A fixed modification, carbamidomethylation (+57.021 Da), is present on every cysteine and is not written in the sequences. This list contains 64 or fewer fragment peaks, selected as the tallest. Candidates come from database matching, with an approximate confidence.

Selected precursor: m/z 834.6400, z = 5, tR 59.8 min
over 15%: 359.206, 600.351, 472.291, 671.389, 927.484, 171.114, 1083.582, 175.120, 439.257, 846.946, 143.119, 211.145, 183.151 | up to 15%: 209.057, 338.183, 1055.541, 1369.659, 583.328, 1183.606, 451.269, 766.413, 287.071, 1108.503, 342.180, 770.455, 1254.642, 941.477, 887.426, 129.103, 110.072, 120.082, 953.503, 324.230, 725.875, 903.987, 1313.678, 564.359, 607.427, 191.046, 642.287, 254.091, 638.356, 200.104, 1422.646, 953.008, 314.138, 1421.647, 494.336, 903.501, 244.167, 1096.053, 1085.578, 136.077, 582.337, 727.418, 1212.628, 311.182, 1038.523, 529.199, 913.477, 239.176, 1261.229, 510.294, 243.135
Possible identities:
#1 KQKMVNYIQM(+15.99)KLDLERETIELVHTEPTDVAQLPSR (weak)
#2 KQKM(+15.99)VNYIQMKLDLERETIELVHTEPTDVAQLPSR (weak)
From protein: Twinfilin-2 (TWF2, Q6IBS0)
Fragment assignments, assuming the first: 110.072 [immonium H]; 120.082 [b2-H2O++]; 136.077 [immonium Y]; 143.119 [int. VA-CO]; 171.114 [int. VA]; 175.120 [y1]; 183.151 [int. LP-CO]; 200.104 [int. AQ]; 211.145 [int. LP]; 243.135 [int. LE]; 314.138 [int. PTD]; 338.183 [int. VHT]; 342.180 [y3-NH3]; 359.206 [y3]; 451.269 [int. LVHT]; 472.291 [y4]; 582.337 [y5-H2O]; 583.328 [y5-NH3]; 600.351 [y5]; 671.389 [y6]; 725.875 [y13++]; 770.455 [y7]; 953.008 [y17++]; 953.503 [y17++ isotope]; 1055.541 [y27+++]; 1083.582 [y10]; 1212.628 [y11]; 1313.678 [y12]

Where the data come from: The analysed material came from Homo sapiens. Fragmentation method: HCD.